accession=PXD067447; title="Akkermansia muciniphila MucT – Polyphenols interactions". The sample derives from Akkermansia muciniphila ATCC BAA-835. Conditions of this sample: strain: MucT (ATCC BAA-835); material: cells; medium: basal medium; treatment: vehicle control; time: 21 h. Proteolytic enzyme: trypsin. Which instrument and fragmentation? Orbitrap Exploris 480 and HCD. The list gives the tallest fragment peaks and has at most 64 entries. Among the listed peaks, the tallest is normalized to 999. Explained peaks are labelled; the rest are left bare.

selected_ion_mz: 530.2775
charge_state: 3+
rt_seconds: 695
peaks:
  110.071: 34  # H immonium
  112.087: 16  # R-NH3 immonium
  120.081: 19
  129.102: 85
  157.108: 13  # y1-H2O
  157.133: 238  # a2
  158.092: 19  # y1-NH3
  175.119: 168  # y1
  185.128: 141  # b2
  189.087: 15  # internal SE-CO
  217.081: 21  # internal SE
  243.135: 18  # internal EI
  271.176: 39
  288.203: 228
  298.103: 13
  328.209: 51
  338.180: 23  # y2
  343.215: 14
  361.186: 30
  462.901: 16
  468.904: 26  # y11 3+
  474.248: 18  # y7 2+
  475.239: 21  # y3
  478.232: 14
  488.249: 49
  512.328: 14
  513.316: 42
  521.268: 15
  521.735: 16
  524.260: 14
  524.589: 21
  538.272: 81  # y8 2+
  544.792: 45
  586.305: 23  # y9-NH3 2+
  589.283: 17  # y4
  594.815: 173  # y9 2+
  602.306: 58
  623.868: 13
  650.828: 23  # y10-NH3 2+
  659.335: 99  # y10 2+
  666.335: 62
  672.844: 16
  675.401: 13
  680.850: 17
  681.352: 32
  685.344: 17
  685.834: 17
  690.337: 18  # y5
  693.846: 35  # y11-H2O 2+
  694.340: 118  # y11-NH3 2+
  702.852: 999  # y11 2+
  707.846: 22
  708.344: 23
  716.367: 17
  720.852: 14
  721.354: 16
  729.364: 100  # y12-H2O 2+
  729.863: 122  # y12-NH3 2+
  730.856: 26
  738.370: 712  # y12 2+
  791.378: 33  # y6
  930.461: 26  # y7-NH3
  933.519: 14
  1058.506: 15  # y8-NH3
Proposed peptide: LASEIQRTTNHYR
Match probability: 99%
Mods: none
Molecular formula: C67H109N23O22
Monoisotopic mass: 1587.8118 Da
Intensity explained: 75%
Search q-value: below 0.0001
From protein: Cell division protein FtsA (Amuc_1101, B2UR42)
Position in protein: 247-259
Precursor neutral mass: 1587.811 Da
Order not shown by the fragments: none